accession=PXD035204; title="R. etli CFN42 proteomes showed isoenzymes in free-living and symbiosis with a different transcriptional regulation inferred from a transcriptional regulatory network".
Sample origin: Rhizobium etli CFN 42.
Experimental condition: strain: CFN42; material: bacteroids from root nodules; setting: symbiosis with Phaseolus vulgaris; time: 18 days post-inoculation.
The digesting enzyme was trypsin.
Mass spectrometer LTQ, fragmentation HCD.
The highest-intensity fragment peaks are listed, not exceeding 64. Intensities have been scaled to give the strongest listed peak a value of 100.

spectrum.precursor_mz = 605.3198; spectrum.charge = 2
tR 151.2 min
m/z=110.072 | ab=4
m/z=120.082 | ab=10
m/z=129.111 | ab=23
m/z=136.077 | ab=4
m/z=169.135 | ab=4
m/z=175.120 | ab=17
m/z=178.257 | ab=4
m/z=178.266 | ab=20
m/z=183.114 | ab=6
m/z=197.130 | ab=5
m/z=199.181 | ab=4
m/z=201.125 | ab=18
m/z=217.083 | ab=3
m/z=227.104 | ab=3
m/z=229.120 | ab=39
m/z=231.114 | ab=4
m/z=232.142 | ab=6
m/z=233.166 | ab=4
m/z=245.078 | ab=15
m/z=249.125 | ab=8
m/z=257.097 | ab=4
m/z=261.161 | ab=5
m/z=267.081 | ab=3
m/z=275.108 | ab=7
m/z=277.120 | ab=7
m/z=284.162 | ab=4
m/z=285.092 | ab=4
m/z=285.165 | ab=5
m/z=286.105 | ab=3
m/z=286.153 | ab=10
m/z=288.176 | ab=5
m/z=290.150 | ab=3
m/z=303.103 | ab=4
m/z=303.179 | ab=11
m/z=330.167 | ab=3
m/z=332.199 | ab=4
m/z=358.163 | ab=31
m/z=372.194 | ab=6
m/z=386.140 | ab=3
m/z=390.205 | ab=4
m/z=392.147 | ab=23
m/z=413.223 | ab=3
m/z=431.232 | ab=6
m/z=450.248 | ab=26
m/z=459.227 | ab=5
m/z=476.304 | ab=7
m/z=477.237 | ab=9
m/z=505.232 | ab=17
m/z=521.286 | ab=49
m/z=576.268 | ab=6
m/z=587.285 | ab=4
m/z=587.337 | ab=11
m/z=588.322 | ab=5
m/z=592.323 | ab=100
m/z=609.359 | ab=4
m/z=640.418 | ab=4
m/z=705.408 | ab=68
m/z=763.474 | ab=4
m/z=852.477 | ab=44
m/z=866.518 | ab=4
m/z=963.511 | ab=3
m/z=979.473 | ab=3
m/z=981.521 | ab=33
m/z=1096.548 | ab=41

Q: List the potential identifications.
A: IDEFLAAFAGR
Confidence in the match: firm
Alternatives: none in contention

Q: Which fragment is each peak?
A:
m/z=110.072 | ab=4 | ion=?
m/z=120.082 | ab=10 | ion=immonium F
m/z=129.111 | ab=23 | ion=?
m/z=136.077 | ab=4 | ion=?
m/z=169.135 | ab=4 | ion=?
m/z=175.120 | ab=17 | ion=y1
m/z=178.257 | ab=4 | ion=?
m/z=178.266 | ab=20 | ion=?
m/z=183.114 | ab=6 | ion=?
m/z=197.130 | ab=5 | ion=?
m/z=199.181 | ab=4 | ion=?
m/z=201.125 | ab=18 | ion=a2
m/z=217.083 | ab=3 | ion=internal DE-CO
m/z=227.104 | ab=3 | ion=?
m/z=229.120 | ab=39 | ion=b2
m/z=231.114 | ab=4 | ion=?
m/z=232.142 | ab=6 | ion=y2
m/z=233.166 | ab=4 | ion=internal FL-CO
m/z=245.078 | ab=15 | ion=internal DE
m/z=249.125 | ab=8 | ion=internal EF-CO
m/z=257.097 | ab=4 | ion=?
m/z=261.161 | ab=5 | ion=internal FL
m/z=267.081 | ab=3 | ion=?
m/z=275.108 | ab=7 | ion=?
m/z=277.120 | ab=7 | ion=internal EF
m/z=284.162 | ab=4 | ion=?
m/z=285.092 | ab=4 | ion=?
m/z=285.165 | ab=5 | ion=?
m/z=286.105 | ab=3 | ion=?
m/z=286.153 | ab=10 | ion=y3-NH3
m/z=288.176 | ab=5 | ion=?
m/z=290.150 | ab=3 | ion=internal AAF
m/z=303.103 | ab=4 | ion=?
m/z=303.179 | ab=11 | ion=y3
m/z=330.167 | ab=3 | ion=a3
m/z=332.199 | ab=4 | ion=internal FLA
m/z=358.163 | ab=31 | ion=b3
m/z=372.194 | ab=6 | ion=internal EFL-H2O
m/z=386.140 | ab=3 | ion=?
m/z=390.205 | ab=4 | ion=internal EFL
m/z=392.147 | ab=23 | ion=internal DEF
m/z=413.223 | ab=3 | ion=?
m/z=431.232 | ab=6 | ion=?
m/z=450.248 | ab=26 | ion=y4
m/z=459.227 | ab=5 | ion=?
m/z=476.304 | ab=7 | ion=?
m/z=477.237 | ab=9 | ion=a4
m/z=505.232 | ab=17 | ion=b4
m/z=521.286 | ab=49 | ion=y5
m/z=576.268 | ab=6 | ion=?
m/z=587.285 | ab=4 | ion=?
m/z=587.337 | ab=11 | ion=?
m/z=588.322 | ab=5 | ion=?
m/z=592.323 | ab=100 | ion=y6
m/z=609.359 | ab=4 | ion=?
m/z=640.418 | ab=4 | ion=?
m/z=705.408 | ab=68 | ion=y7
m/z=763.474 | ab=4 | ion=?
m/z=852.477 | ab=44 | ion=y8
m/z=866.518 | ab=4 | ion=?
m/z=963.511 | ab=3 | ion=y9-H2O
m/z=979.473 | ab=3 | ion=?
m/z=981.521 | ab=33 | ion=y9
m/z=1096.548 | ab=41 | ion=y10

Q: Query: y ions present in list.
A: y1, y2, y3, y4, y5, y6, y7, y8, y9 and y10.

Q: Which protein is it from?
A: Probable inositol monophosphatase protein (RHE_CH00842, Q2KBY3), residues 256 to 266.

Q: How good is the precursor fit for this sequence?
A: Referenced to the computed m/z of 605.3168, the error is +5.0 ppm.